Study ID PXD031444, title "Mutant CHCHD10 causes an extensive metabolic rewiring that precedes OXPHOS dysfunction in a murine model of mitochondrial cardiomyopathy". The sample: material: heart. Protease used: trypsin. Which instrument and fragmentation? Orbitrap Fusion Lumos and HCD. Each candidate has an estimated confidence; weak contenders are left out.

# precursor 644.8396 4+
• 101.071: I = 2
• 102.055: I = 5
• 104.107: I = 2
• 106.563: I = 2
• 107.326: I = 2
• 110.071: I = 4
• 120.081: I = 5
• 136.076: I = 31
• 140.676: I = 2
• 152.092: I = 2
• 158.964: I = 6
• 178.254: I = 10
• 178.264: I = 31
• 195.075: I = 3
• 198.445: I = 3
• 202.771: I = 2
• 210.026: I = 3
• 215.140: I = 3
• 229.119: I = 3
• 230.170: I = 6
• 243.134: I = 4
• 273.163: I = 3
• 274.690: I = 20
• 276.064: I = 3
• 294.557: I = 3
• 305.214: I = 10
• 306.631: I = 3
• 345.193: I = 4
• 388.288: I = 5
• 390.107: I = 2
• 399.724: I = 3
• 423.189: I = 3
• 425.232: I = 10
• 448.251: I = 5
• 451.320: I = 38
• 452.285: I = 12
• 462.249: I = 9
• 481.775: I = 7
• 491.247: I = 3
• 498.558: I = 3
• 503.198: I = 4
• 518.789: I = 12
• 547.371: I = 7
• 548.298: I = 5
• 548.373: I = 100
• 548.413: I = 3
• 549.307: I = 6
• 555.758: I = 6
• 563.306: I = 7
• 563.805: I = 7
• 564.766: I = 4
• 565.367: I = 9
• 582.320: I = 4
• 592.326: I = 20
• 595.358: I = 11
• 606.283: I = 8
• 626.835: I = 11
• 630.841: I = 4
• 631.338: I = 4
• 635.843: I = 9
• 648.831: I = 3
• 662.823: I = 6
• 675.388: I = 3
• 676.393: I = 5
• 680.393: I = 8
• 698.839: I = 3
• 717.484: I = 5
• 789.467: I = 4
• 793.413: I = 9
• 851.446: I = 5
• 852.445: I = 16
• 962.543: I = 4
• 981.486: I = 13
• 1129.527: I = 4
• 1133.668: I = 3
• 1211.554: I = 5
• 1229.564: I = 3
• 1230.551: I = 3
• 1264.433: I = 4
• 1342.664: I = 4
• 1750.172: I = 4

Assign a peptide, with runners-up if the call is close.
#1 [+304.2071]-FLDGDEM[+15.9949]TLADC[+57.0215]NLLPK[+304.2071] (confidence 99%)

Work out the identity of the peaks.
451.32 y1 +K[+304.2071]
548.37 y2 +P
274.69 y2^2+
582.32 y7^2+
452.29 b1 +[+304.2071]-F
565.37 b2 +L
680.39 b3 +D
852.45 b5 +GD
981.49 b6 +E
1229.56 b8 +M[+15.9949]T
1342.66 b9 +L
1211.55 b8-H2O
390.11 int DC[+57.0215]N
102.06 immonium E
120.08 immonium F
305.21 cleaved tag

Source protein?
Chloride intracellular channel protein 4 (Clic4, Q9QYB1), residues 178 to 194.

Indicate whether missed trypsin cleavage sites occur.
No missed cleavages.

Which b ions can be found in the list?
b1, b2, b3, b5, b6, b8 and b9.